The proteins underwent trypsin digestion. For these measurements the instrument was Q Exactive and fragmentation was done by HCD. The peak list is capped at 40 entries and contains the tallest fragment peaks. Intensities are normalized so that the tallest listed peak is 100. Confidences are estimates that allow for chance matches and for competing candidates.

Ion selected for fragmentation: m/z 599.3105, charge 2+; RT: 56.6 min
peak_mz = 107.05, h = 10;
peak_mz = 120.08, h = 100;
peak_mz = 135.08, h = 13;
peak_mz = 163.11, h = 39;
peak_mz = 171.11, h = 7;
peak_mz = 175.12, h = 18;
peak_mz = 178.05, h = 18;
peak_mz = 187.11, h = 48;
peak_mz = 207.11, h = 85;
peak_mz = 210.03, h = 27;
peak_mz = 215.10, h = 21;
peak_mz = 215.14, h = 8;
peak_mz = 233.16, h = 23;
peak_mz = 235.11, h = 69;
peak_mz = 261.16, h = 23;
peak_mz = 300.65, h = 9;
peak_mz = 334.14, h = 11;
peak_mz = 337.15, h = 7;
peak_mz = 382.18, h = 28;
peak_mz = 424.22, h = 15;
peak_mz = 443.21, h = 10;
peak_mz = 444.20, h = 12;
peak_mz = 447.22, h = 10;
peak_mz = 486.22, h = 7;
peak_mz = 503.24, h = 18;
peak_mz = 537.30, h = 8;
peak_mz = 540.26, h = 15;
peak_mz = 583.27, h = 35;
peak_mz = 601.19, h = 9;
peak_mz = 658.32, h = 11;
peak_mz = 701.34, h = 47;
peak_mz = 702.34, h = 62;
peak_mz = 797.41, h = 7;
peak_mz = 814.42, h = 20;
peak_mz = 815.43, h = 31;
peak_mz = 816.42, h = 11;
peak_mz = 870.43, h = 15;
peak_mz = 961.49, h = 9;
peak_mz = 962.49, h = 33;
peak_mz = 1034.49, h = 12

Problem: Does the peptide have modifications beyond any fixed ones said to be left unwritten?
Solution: None to report.

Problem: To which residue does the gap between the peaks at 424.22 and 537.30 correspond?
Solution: Gap of 113.08 observed, consistent with residue mass 113.08 for leucine or isoleucine (L/I).

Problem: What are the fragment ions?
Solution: 261.16 y2, 424.22 y3, 537.30 y4, 870.43 y7, 215.10 b2, 187.11 a2, 334.14 internal FDA, 447.22 internal IFDA, 120.08 imm F

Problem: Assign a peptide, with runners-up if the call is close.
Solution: {"DVIFDALYNK": "98%"}

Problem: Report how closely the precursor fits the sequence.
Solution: Using the theoretical m/z of 599.3111, one obtains an error of -1.1 ppm.

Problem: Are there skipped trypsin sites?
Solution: No missed sites.